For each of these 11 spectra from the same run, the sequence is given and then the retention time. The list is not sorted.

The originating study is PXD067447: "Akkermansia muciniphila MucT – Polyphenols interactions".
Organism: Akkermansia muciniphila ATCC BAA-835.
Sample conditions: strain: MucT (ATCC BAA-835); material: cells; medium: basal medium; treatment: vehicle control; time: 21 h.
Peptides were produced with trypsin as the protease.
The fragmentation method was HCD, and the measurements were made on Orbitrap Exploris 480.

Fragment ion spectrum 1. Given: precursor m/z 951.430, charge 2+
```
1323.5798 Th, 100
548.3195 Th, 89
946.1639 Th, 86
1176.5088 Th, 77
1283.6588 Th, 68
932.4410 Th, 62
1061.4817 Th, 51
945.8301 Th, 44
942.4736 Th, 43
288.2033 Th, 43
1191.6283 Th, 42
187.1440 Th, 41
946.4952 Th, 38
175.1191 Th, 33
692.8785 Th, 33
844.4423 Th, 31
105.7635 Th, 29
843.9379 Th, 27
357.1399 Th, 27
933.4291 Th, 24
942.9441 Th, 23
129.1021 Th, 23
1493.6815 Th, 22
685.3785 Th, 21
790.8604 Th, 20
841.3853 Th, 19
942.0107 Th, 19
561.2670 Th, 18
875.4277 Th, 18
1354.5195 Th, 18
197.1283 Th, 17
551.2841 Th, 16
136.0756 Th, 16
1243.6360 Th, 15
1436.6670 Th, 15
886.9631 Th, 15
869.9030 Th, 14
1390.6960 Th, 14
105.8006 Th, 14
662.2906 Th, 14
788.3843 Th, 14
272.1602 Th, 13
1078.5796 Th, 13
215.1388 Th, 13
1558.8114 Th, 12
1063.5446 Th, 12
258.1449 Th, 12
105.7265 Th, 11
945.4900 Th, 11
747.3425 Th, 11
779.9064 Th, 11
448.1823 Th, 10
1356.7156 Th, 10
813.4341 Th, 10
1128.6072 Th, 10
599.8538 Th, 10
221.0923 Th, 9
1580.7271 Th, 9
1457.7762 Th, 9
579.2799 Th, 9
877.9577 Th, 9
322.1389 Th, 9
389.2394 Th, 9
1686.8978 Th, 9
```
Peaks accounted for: 1323.5798 (y11), 548.3195 (y4), 1176.5088 (y10), 932.4410 (y8), 1061.4817 (y9), 288.2033 (y2), 175.1191 (y1), 1493.6815 (y13), 685.3785 (y5), 790.8604 (y14²⁺), 841.3853 (b8), 561.2670 (b6-H2O), 875.4277 (y7), 1354.5195 (b13), 551.2841 (a6), 136.0756 (Imm-Y), 1436.6670 (y12), 869.9030 (y16²⁺), 662.2906 (y11²⁺), 788.3843 (y6), 258.1449 (int. SGL), 747.3425 (y13²⁺), 448.1823 (b5-H2O), 221.0923 (b2), 1580.7271 (y14), 579.2799 (b6), 322.1389 (b3)
Ranked matches:
* YGTSGLFDEGSCHPYLR, 99%
Retention time: 29.3 min

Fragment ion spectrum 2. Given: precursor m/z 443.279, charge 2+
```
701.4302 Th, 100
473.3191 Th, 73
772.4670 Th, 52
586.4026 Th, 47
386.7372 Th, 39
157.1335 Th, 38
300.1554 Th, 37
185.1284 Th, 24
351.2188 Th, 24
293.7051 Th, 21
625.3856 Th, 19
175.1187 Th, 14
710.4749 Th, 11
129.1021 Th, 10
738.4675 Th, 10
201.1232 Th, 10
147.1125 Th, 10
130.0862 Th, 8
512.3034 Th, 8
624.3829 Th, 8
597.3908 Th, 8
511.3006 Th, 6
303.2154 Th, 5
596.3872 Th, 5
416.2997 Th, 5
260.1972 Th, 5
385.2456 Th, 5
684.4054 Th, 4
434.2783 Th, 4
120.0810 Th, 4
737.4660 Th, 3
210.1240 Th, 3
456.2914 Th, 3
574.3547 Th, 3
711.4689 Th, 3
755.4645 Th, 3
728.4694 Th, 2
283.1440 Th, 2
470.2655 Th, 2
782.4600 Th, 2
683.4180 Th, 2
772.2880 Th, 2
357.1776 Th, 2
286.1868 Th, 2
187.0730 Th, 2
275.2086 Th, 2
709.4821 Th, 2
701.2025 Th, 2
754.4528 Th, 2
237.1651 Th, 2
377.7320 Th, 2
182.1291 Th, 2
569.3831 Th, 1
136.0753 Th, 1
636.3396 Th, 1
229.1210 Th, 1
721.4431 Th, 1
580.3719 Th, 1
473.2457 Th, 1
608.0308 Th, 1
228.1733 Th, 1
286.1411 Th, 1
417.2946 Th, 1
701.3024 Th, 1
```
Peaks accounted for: 701.4302 (y6), 473.3191 (y4), 772.4670 (y7), 586.4026 (y5), 386.7372 (y7²⁺), 157.1335 (a2), 300.1554 (b3), 185.1284 (b2), 351.2188 (y6²⁺), 293.7051 (y5²⁺), 175.1187 (y1), 303.2154 (y2), 416.2997 (y3), 684.4054 (y6-NH3), 434.2783 (precursor-H2O²⁺), 456.2914 (y4-NH3), 470.2655 (b5), 683.4180 (y6-H2O), 357.1776 (int. ADIG), 286.1868 (y2-NH3), 187.0730 (int. AD), 754.4528 (y7-H2O), 237.1651 (y4²⁺), 377.7320 (y7-H2O²⁺), 286.1411 (int. DIG)
Ranked matches:
* LADIGIKR, 99%
Retention time: 13.7 min

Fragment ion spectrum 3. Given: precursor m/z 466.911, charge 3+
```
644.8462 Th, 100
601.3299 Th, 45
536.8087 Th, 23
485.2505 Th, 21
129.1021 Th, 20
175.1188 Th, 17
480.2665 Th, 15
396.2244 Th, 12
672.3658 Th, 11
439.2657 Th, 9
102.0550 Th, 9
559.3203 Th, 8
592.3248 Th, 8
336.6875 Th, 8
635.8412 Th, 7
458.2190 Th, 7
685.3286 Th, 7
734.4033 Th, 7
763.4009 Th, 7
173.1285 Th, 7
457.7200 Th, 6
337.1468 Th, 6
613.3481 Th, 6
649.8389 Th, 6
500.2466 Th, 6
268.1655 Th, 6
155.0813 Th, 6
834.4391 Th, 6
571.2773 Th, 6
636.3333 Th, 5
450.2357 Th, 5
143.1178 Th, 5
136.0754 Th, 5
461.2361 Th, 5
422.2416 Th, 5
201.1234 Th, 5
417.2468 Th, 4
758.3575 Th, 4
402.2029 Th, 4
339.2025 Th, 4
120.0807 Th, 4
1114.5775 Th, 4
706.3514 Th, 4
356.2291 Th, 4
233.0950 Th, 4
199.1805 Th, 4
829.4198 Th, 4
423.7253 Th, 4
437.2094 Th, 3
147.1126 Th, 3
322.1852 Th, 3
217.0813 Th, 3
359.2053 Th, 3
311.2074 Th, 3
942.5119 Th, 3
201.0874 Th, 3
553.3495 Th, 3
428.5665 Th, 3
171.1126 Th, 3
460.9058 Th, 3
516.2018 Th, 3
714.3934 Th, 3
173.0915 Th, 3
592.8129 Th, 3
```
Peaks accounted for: 485.2505 (y3), 175.1188 (y1), 102.0550 (Imm-E), 685.3286 (b6), 613.3481 (y4), 500.2466 (b4), 571.2773 (b5), 450.2357 (y7²⁺), 136.0754 (Imm-Y), 461.2361 (precursor-NH3³⁺), 120.0807 (Imm-F), 322.1852 (y2), 428.5665 (y10³⁺), 460.9058 (precursor-H2O³⁺), 714.3934 (y5)
Ranked matches:
* DRVEANTKYFR, 99%
Retention time: 13.6 min

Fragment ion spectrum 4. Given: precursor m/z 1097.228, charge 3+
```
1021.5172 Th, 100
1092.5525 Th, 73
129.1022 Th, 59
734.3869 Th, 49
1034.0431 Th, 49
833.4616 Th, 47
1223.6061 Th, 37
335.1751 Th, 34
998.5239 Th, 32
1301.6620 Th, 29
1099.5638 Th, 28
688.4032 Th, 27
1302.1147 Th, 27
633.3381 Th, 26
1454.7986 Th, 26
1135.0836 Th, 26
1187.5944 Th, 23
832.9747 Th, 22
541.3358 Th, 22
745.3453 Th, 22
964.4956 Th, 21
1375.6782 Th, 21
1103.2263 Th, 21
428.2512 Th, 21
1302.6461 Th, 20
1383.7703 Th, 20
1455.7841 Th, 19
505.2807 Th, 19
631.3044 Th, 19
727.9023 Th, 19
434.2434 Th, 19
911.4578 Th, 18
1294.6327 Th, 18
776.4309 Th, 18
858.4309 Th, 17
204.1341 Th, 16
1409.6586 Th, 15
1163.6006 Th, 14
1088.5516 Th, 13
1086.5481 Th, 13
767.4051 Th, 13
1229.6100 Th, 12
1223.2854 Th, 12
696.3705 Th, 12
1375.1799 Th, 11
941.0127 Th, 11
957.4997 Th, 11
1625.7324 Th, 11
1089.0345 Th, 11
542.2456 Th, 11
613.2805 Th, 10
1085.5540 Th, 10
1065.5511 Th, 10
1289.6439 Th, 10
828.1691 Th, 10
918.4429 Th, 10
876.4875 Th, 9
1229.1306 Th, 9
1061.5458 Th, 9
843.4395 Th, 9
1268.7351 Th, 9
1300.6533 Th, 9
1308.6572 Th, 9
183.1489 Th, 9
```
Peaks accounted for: 1021.5172 (y11), 1092.5525 (y12), 129.1022 (y1-H2O), 734.3869 (y8), 1034.0431 (b19²⁺), 833.4616 (y9), 1223.6061 (y13), 335.1751 (y3), 998.5239 (b18²⁺), 1099.5638 (b20²⁺), 688.4032 (b6), 633.3381 (y7), 1454.7986 (b13), 1135.0836 (b21²⁺), 832.9747 (b15²⁺), 541.3358 (b5), 964.4956 (y10), 1375.6782 (y27²⁺ iso1), 428.2512 (b4), 1383.7703 (b12), 505.2807 (y5), 727.9023 (b13²⁺), 434.2434 (y4), 1294.6327 (y14), 776.4309 (b14²⁺), 204.1341 (y2), 1409.6586 (y15), 1163.6006 (b22²⁺), 696.3705 (int. PDRVID), 1375.1799 (y27²⁺), 941.0127 (b17²⁺), 1625.7324 (y17), 542.2456 (int. PISED), 613.2805 (int. PISEDA), 918.4429 (y19²⁺), 876.4875 (b16²⁺), 1268.7351 (b11)
Ranked matches:
* GLKELFPDRVIDAPISEDAMAGMVTGAAVMGK, 99%
Retention time: 43.6 min

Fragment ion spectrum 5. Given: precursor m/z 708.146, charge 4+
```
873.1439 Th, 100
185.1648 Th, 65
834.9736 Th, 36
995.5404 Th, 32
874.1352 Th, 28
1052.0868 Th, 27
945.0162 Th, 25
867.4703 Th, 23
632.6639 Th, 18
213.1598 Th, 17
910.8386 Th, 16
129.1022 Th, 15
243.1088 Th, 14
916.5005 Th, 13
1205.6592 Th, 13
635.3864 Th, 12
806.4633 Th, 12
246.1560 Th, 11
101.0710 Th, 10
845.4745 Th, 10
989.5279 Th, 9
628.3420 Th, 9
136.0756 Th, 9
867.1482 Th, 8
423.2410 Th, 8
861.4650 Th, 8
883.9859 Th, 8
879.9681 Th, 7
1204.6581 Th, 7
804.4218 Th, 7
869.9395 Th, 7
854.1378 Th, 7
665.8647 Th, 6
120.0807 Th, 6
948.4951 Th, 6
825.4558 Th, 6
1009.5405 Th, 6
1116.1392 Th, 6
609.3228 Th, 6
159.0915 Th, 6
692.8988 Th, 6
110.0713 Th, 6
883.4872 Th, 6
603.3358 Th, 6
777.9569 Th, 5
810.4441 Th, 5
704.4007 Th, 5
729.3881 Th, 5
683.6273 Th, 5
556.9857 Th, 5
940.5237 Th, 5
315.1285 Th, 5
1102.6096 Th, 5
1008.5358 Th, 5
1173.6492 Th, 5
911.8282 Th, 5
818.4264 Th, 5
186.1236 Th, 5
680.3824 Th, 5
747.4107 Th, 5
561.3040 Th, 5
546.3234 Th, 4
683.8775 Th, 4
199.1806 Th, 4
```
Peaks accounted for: 873.1439 (y25³⁺), 185.1648 (a2), 834.9736 (y16²⁺), 995.5404 (y19²⁺), 1052.0868 (y20²⁺), 945.0162 (y18²⁺), 213.1598 (b2), 910.8386 (y26³⁺), 243.1088 (int. NQ), 916.5005 (y17²⁺), 635.3864 (y11²⁺), 806.4633 (y15²⁺), 246.1560 (y2), 101.0710 (Imm-Q), 136.0756 (Imm-Y), 854.1378 (y24³⁺), 1116.1392 (y21²⁺), 692.8988 (y12²⁺), 777.9569 (y14²⁺), 556.9857 (y16³⁺)
Ranked matches:
* VIGSNQKLTGYGGGLDAKRELLALEAR, 99%
Retention time: 29.3 min

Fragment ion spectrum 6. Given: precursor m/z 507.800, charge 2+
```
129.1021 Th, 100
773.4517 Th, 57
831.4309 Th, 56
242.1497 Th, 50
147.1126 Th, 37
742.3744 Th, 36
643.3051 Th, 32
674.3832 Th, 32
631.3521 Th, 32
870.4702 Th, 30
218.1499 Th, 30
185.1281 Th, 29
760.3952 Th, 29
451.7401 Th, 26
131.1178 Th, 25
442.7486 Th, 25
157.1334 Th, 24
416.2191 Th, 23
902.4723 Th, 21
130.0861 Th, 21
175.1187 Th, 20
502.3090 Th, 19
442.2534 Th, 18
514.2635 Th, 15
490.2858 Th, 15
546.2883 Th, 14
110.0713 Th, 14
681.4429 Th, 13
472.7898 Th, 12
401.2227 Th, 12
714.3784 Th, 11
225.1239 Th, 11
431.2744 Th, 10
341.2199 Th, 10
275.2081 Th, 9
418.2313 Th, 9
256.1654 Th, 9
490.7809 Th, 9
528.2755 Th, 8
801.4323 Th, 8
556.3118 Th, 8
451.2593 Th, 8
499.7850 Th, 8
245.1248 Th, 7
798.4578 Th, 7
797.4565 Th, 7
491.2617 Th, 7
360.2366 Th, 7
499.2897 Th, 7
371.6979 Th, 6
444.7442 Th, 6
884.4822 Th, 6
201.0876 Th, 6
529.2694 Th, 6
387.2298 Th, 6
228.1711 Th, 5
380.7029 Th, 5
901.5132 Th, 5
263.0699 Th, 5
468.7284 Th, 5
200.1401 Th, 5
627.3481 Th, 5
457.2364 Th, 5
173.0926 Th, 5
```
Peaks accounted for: 129.1021 (y1-H2O), 773.4517 (y7), 242.1497 (b2), 147.1126 (y1), 674.3832 (y6), 218.1499 (y2), 442.7486 (y8-NH3²⁺), 130.0861 (y1-NH3), 442.2534 (y8-H2O²⁺), 546.2883 (y5), 225.1239 (b2-NH3), 341.2199 (b3), 418.2313 (y4), 528.2755 (y5-H2O), 451.2593 (y8²⁺), 798.4578 (b7 iso1), 797.4565 (b7), 499.2897 (precursor-NH3²⁺), 884.4822 (y8-NH3), 387.2298 (y7²⁺), 901.5132 (y8), 200.1401 (y2-H2O)
Ranked matches:
* LQVKQAEAK, 99%
Retention time: 7.9 min

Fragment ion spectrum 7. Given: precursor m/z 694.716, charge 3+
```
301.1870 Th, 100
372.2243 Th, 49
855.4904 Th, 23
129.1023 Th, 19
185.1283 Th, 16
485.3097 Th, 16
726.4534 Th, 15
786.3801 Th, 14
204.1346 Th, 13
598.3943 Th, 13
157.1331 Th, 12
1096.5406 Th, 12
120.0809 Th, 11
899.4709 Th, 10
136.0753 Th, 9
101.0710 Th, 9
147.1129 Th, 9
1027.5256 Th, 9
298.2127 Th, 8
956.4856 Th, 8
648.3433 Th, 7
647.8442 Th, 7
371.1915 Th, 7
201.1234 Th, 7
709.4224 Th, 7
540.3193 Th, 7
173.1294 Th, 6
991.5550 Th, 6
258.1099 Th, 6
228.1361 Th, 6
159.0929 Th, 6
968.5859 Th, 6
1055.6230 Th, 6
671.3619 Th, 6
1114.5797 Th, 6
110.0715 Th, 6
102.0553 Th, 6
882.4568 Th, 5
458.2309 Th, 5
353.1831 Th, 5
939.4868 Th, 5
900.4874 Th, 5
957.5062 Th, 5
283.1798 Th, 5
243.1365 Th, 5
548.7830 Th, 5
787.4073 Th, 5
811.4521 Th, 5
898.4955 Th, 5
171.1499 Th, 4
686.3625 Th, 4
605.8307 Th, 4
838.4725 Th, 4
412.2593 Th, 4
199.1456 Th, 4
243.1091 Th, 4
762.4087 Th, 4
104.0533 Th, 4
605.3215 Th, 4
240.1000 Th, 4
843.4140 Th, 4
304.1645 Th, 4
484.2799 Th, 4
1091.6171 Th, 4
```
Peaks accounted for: 301.1870 (y3), 372.2243 (y4), 855.4904 (y8), 129.1023 (y1-H2O), 185.1283 (b2), 485.3097 (y5), 726.4534 (y7), 786.3801 (b7), 204.1346 (y2), 598.3943 (y6), 157.1331 (a2), 1096.5406 (b11-H2O), 899.4709 (b8), 101.0710 (Imm-Q), 147.1129 (y1), 1027.5256 (b10), 298.2127 (b3), 956.4856 (b9), 371.1915 (int. LEQ), 201.1234 (int. SL), 709.4224 (y7-NH3), 540.3193 (b5), 173.1294 (int. SL-CO), 258.1099 (int. EQ), 228.1361 (int. LN), 968.5859 (y9), 1055.6230 (y10), 671.3619 (b6), 102.0553 (Imm-E), 353.1831 (int. LEQ-H2O), 243.1365 (int. LE), 838.4725 (y8-NH3), 412.2593 (b4), 243.1091 (int. NQ), 104.0533 (Imm-M), 240.1000 (int. EQ-H2O), 484.2799 (int. LEQL)
Ranked matches:
* ALLNQMDLGASLEQLLAPGK, 99%
Retention time: 53.0 min

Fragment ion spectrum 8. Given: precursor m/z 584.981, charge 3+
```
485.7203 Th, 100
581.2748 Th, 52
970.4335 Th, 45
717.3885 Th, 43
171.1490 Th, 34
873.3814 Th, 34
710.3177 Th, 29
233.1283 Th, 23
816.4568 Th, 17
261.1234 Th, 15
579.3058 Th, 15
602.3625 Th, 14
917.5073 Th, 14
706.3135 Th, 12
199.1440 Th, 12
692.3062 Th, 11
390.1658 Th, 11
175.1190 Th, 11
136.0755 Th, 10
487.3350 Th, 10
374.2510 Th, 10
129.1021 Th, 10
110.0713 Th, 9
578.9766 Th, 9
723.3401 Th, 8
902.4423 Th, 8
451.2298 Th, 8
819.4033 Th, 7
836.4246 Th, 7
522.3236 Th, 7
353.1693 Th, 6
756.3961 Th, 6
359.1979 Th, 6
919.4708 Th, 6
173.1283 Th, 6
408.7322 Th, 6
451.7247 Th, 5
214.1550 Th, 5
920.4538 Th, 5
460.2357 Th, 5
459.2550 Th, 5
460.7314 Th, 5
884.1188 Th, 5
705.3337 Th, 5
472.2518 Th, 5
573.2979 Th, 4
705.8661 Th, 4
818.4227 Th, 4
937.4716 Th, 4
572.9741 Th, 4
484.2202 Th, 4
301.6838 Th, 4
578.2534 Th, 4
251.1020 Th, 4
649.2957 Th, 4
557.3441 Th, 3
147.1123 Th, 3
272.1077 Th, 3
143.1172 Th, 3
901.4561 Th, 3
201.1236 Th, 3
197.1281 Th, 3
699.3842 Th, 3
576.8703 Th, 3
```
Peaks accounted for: 717.3885 (y6), 816.4568 (y7), 579.3058 (precursor-NH3³⁺), 602.3625 (y5), 917.5073 (y8), 706.3135 (b7-NH3), 175.1190 (y1), 487.3350 (y4), 374.2510 (y3), 110.0713 (Imm-H), 578.9766 (precursor-H2O³⁺), 723.3401 (b7), 819.4033 (b8-NH3), 836.4246 (b8), 353.1693 (b7-H2O²⁺), 756.3961 (y14²⁺), 359.1979 (y6²⁺), 919.4708 (b9-H2O), 408.7322 (y7²⁺), 214.1550 (a2), 920.4538 (b9-NH3), 460.2357 (b9-H2O²⁺), 459.2550 (y8²⁺), 460.7314 (b9-NH3²⁺), 705.3337 (b7-H2O), 705.8661 (y13²⁺), 818.4227 (b8-H2O), 937.4716 (b9), 301.6838 (y5²⁺), 578.2534 (b5-NH3), 649.2957 (b6-NH3), 699.3842 (y6-H2O)
Ranked matches:
* QLTHDAGLTVDDIAKR, 99%
Retention time: 20.2 min

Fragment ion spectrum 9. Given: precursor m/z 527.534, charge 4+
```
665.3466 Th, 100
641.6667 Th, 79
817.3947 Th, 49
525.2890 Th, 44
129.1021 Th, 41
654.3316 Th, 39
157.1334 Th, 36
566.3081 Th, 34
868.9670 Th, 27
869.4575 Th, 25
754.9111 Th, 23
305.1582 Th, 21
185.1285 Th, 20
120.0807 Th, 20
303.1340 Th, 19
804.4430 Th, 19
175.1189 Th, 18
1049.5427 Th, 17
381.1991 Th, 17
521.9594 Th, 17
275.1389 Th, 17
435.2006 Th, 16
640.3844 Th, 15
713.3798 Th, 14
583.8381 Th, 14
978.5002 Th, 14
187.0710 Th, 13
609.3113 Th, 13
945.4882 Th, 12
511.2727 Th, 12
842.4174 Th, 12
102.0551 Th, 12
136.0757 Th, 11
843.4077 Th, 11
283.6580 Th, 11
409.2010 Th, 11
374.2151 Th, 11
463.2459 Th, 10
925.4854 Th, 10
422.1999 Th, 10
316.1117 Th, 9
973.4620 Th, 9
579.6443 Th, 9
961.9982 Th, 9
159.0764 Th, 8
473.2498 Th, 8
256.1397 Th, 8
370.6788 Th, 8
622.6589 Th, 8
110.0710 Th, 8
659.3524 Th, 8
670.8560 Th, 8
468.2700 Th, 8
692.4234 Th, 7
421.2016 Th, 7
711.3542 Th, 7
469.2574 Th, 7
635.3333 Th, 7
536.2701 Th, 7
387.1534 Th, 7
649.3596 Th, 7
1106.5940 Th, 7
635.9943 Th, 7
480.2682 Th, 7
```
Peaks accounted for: 665.3466 (y17³⁺), 641.6667 (y16³⁺), 817.3947 (y7), 525.2890 (y5), 654.3316 (y6), 157.1334 (a2), 868.9670 (y14²⁺), 754.9111 (y12²⁺), 185.1285 (b2), 120.0807 (Imm-F), 804.4430 (y13²⁺), 175.1189 (y1), 1049.5427 (b9), 187.0710 (int. GE), 945.4882 (y8), 102.0551 (Imm-E), 136.0757 (Imm-Y), 409.2010 (y7²⁺), 316.1117 (int. GEE), 579.6443 (y14³⁺), 961.9982 (y16²⁺), 159.0764 (int. GE-CO), 473.2498 (y8²⁺), 622.6589 (y15³⁺), 110.0710 (Imm-H), 468.2700 (y4), 387.1534 (int. AGEE)
Ranked matches:
* IAGEEVFRFLKYEGGVHR, 99%
Probably mixed in: RSHVEMEFPFFR, charge 3, m/z 527.93; its peaks: 381.1991 (b3), 469.2574 (y3), 480.2682 (b4), 566.3081 (y4), 609.3113 (b5), 713.3798 (y5), 842.4174 (y6), 973.4620 (y7)
Retention time: 32.7 min

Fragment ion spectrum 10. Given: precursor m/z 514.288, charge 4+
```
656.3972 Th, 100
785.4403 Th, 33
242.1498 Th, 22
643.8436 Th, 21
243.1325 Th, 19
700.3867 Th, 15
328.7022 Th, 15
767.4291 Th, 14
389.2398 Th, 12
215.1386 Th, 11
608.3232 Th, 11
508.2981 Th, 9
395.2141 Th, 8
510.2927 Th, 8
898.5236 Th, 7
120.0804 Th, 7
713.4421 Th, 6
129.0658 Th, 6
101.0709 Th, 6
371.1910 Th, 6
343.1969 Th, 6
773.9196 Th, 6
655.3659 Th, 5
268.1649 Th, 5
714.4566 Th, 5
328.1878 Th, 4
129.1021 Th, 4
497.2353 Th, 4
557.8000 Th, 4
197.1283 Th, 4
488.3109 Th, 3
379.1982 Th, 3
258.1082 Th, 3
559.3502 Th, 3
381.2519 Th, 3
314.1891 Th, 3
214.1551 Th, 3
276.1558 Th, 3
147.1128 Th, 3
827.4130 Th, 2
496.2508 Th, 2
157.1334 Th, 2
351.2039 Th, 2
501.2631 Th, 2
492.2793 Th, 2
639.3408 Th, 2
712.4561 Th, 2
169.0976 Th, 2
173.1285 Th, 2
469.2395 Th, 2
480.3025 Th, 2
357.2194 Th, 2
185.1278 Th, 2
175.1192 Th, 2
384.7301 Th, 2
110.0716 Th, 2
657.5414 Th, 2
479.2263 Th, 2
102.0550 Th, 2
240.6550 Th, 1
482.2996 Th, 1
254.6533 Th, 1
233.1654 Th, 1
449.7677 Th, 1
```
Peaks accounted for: 643.8436 (y11²⁺), 700.3867 (y12²⁺), 608.3232 (y10²⁺), 508.2981 (b4), 395.2141 (b3), 120.0804 (Imm-F), 101.0709 (Imm-Q), 773.9196 (y13²⁺), 655.3659 (b5), 328.1878 (b5²⁺), 557.8000 (y9²⁺), 501.2631 (y8²⁺), 480.3025 (a4), 175.1192 (y1), 384.7301 (b6²⁺), 110.0716 (Imm-H), 102.0550 (Imm-E), 254.6533 (b4²⁺)
Ranked matches:
* TRHIFLATLNREEAQVR, 99%
Probably mixed in: GAIEPAVLEK, charge 2, m/z 513.80; its peaks: 129.0658 (b2), 147.1128 (y1), 242.1498 (b3), 276.1558 (y2), 371.1910 (b4), 389.2398 (y3), 488.3109 (y4), 656.3972 (y6), 785.4403 (y7), 898.5236 (y8)
Retention time: 21.1 min

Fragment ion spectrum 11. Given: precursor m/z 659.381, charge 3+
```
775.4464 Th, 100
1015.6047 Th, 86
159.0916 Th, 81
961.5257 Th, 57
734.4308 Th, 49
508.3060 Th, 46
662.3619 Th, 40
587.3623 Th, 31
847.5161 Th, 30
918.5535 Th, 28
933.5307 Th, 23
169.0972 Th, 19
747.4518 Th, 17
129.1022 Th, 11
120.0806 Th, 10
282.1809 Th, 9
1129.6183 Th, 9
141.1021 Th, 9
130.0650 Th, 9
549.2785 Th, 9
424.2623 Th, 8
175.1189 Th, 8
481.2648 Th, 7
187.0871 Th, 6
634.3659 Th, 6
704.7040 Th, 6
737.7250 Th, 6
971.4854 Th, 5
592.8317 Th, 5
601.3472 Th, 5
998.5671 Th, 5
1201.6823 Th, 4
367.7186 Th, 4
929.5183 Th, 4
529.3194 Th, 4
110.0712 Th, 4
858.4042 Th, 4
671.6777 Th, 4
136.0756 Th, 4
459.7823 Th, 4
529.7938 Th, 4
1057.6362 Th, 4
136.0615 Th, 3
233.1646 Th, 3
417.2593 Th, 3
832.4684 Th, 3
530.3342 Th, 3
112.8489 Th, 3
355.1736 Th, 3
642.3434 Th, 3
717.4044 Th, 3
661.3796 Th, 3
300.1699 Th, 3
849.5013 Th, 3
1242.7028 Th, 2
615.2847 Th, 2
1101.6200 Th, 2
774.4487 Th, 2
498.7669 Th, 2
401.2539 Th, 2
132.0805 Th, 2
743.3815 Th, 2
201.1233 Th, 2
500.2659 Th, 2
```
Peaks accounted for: 775.4464 (b7), 1015.6047 (y9), 159.0916 (Imm-W), 961.5257 (b8), 734.4308 (y6), 508.3060 (y9²⁺), 662.3619 (b6), 587.3623 (y5), 847.5161 (y7), 918.5535 (y8), 933.5307 (a8), 169.0972 (int. PA), 747.4518 (a7), 120.0806 (Imm-F), 282.1809 (int. PAL), 1129.6183 (b10), 141.1021 (int. PA-CO), 549.2785 (b5), 424.2623 (y7²⁺), 175.1189 (y1), 481.2648 (b8²⁺), 634.3659 (a6), 592.8317 (y10-NH3²⁺), 601.3472 (y10²⁺), 1201.6823 (y10), 367.7186 (y6²⁺), 136.0756 (Imm-Y), 459.7823 (y8²⁺), 529.7938 (b9²⁺), 417.2593 (y3), 355.1736 (int. WPA), 717.4044 (y6-NH3), 300.1699 (int. LW), 1242.7028 (b11), 1101.6200 (a10)
Ranked matches:
* SRYAAILWPALFGINKR, 99%
Retention time: 39.5 min